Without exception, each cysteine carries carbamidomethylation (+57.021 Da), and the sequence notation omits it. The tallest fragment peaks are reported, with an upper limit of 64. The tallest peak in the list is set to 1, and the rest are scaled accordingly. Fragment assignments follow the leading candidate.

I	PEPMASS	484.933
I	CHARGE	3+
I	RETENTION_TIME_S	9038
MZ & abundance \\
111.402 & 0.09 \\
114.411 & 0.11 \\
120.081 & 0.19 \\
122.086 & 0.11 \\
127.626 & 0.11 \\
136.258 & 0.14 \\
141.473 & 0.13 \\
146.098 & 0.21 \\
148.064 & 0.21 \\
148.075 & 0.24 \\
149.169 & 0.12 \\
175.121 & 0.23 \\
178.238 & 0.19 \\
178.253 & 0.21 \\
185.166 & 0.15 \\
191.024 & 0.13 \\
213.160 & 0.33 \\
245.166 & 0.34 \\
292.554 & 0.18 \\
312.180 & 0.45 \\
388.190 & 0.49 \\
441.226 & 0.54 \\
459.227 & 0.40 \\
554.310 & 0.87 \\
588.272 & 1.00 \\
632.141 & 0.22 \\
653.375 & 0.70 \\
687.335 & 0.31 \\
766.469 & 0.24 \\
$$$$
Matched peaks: y1 +R = 175.12; y2 +H = 312.18; y3 +E = 441.23; y4 +L = 554.31; y5 +V = 653.38; y6 +L = 766.47; b3 +[Delta:H(2)C(2)]-VFD = 388.19; b4 +A = 459.23; b5 +E = 588.27; b6 +V = 687.34; a2 = 245.17; VL-CO internal = 185.17; VL internal = 213.16; imm F = 120.08
Sequences that fit:
- [Delta:H(2)C(2)]-VFDAEVLVLEHR [good]
Mods: an acetaldehyde adduct on the N-terminus | Calculated mass: 1451.7773 Da | Intensity explained: 72% | From protein: Tr-type G domain-containing protein (erfa-3, O45622) | Position in protein: 430-441 | Protein's organism: Caenorhabditis elegans | Precursor neutral mass: 1451.777 Da | Order taken from the database: V1-D3

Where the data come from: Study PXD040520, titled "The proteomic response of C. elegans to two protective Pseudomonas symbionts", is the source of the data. Source organism: Caenorhabditis elegans. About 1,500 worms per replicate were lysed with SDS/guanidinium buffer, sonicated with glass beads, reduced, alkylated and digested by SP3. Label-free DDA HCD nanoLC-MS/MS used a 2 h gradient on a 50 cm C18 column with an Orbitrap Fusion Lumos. Sample details: material: whole body; genotype: wild type; treatment: Pseudomonas lurida MYb11; time: 12 h post L4 (young adult); medium: peptone-free medium plates. The protease used was trypsin. The peptide ions were fragmented by HCD; the mass spectrometer was Orbitrap Fusion Lumos.